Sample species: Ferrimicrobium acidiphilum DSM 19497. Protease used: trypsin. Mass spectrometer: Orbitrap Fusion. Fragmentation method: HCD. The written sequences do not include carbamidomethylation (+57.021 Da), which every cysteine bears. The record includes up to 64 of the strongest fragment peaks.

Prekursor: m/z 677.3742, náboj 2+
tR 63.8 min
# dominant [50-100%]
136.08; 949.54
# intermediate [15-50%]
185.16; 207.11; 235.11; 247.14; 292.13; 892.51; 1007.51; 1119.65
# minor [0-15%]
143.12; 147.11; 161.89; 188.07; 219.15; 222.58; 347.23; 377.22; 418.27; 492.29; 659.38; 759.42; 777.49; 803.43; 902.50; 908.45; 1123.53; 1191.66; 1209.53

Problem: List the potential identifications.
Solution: YAGIGDVFIATVK
Confidence: very high, 99%

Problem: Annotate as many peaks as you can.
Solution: imm Y (136.08), y(1) (147.11), a(2) (207.11), internal-VF-CO (219.15), b(2) (235.11), internal-VF (247.14), b(3) (292.13), y(3) (347.23), y(4) (418.27), y(7) (777.49), y(8) (892.51), y(9) (949.54), b(10) (1007.51), y(11) (1119.65)

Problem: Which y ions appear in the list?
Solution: y1, y3, y4, y7, y8, y9 and y11.

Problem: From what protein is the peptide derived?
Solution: Large ribosomal subunit protein uL14 (rplN, A0A0D8FYR2), residues 32 to 44.